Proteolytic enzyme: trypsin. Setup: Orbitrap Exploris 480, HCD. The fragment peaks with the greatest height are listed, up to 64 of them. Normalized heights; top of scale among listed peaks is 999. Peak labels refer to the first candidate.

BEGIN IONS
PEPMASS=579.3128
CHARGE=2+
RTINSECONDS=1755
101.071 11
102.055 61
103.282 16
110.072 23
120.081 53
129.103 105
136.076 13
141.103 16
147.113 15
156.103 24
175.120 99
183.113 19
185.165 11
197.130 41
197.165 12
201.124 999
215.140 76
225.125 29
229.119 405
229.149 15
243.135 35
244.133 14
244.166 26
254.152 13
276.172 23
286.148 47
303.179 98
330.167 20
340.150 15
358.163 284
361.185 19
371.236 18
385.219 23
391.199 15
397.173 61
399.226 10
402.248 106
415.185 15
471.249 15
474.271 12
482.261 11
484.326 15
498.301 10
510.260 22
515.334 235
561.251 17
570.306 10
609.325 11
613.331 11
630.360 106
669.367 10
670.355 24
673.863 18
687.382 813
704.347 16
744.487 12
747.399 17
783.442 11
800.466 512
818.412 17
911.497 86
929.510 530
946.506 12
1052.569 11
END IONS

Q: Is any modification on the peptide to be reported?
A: No.

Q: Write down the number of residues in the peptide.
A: It has 10 residues.

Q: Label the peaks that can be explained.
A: y(1) +R 175.120, y(2) +Q 303.179, y(3) +V 402.248, y(4) +L 515.334, y(5) +D 630.360, y(6) +G 687.382, y(7) +L 800.466, y(8) +E 929.510, b(2) +DI 229.119, b(3) +E 358.163, b(4) +L 471.249, y(3)-NH3 385.219, y(4)-NH3 498.301, y(5)-NH3 613.331, y(6)-H2O 669.367, y(6)-NH3 670.355, y(7)-NH3 783.442, y(8)-H2O 911.497, b(3)-H2O 340.150, b(5)-H2O 510.260, a(2) 201.124, a(3) 330.167, prec-H2O^2+ 570.306, int IE-CO 215.140, int IE-H2O 225.125, int IE 243.135, int LGDL 399.226, int ELGD 415.185, immonium Q 101.071, immonium E 102.055

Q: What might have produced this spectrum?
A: DIELGDLVQR
Probability correct: 99%

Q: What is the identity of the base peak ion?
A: It is a(2) at m/z 201.124: the first 2 residues (DI), charge 1+, minus CO.

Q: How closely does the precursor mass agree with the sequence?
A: The m/z calculates to 579.3117, so the error is +1.9 ppm.

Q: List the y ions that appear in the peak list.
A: y1, y2, y3, y4, y5, y6, y7 and y8.

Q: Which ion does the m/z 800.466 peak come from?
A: You are looking at y(7) at m/z 800.466, which corresponds to the last 7 residues (LGDLVQR), charge 1+.